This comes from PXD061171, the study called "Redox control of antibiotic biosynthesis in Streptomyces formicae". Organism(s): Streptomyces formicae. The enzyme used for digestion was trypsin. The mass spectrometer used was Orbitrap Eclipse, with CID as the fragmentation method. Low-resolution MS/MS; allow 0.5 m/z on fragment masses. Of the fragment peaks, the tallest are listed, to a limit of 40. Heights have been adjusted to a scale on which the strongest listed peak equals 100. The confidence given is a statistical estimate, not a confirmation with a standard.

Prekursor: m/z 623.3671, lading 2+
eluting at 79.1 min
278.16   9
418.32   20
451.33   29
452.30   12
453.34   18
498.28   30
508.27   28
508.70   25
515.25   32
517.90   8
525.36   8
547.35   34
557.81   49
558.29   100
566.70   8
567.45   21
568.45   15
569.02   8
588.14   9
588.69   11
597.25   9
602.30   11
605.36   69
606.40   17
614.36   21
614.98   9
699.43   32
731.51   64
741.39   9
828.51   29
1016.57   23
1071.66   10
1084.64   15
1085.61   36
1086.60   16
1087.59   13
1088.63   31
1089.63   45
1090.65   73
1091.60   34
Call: [TMTpro]-LEAIPGWR
Certainty: high, 99%
Also possible: none in contention
Modifications: a TMTpro tag on the N-terminus; Elemental formula: C52[13C]7H93N13[15N]2O14; Monoisotopic mass: 1244.7202 Da; Precursor error: -0.4 ppm; Cleavages seen: 3 of 7; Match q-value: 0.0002; Observed mass: 1244.720 Da; Order not fixed by the main ion series: L1-E2, A3-I4, P5-W7
Peak assignments: b4 (731.51); b2 (547.35); y4 (515.25); y6 (699.43); y4-NH3 (498.28); b5 or y7 (828.51); precursor-H2O++ (614.36); b1 or y3 (418.32); b7 (1071.66)